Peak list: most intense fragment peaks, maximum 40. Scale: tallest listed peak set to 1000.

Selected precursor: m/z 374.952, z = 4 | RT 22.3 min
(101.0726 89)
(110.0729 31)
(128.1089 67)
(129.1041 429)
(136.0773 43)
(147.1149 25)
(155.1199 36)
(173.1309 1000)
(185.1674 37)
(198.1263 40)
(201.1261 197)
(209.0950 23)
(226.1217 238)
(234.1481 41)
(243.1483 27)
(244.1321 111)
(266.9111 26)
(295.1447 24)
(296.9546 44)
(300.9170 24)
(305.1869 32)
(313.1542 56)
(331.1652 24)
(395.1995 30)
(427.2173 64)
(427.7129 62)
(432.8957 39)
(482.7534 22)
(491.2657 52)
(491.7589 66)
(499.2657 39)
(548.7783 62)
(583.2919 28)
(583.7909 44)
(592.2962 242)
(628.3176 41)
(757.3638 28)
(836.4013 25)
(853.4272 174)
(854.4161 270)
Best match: TVLSNKPEQ[+0.9840]GHASK 0.70; TVLSN[+0.9840]KPEQGHASK 0.25
Neutral mass: 1495.779 Da
Peak identities under the best match: 147.1149 [y1 +K]; 234.1481 [y2 +S]; 305.1869 [y3 +A]; 499.2657 [y5 +GH]; 628.3176 [y6 +Q[+0.9840]]; 757.3638 [y7 +E]; 854.4161 [y8 +P]; 427.7129 [y8++]; 491.7589 [y9++ +K]; 548.7783 [y10++ +N]; 592.2962 [y11++ +S]; 395.1995 [y11+++]; 432.8957 [y12+++ +L]; 201.1261 [b2 +TV]; 129.1041 [y1-H2O]; 836.4013 [y8-H2O]; 482.7534 [y9-H2O++]; 583.2919 [y11-H2O++]; 583.7909 [y11-NH3++]; 173.1309 [a2]; 243.1483 [internal NK]; 110.0729 [imm(H)]

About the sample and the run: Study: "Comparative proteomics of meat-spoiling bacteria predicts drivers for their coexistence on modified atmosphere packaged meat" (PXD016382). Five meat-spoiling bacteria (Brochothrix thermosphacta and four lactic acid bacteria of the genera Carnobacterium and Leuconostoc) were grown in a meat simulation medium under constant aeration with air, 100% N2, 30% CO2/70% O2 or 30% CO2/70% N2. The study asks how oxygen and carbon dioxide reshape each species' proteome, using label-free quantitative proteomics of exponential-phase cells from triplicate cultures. Sample conditions: material: bacterial cells; medium: meat simulation medium; time: exponential growth phase. Digestion was done with trypsin. Acquired on Q Exactive HF-X with HCD.